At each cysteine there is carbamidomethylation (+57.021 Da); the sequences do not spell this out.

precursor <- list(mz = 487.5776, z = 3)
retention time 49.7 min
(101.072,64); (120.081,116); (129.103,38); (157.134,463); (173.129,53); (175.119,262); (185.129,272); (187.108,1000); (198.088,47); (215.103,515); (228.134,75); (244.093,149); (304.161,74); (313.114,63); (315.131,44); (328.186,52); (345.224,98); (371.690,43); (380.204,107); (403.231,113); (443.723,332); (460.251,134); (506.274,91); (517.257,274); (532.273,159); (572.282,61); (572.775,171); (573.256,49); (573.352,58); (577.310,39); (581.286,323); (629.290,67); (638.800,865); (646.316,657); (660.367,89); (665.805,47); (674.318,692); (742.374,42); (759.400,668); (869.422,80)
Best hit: LADQFPVEDRDR
Match confidence: very high, 99%
Could also be: n/a
Theoretical neutral mass: 1459.7056 Da
Error: +3.7 ppm
Explained intensity: 48%
Bonds covered: 6 of 11
Peaks accounted for: 101.072 [immonium Q] | 120.081 [immonium F] | 157.134 [a2] | 175.119 [y1] | 185.129 [b2] | 244.093 [int. DQ] | 315.131 [int. ADQ] | 443.723 [y7(2+)] | 517.257 [y8(2+)] | 572.282 [y9-H2O(2+)] | 572.775 [y9-NH3(2+)] | 581.286 [y9(2+)] | 638.800 [y10(2+)] | 665.805 [y11-NH3(2+)] | 674.318 [y11(2+)]

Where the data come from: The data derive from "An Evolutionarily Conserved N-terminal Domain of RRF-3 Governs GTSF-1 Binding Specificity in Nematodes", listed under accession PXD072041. Species listed for the study: Caenorhabditis briggsae and Pristionchus pacificus. The sample: material: whole animals (gravid adults); genotype: wild type; treatment: IgG control (rabbit IgG); time: adult; extract: immunoprecipitation. The proteins had been digested by trypsin. Fragmentation by HCD; spectra measured on Q Exactive Plus.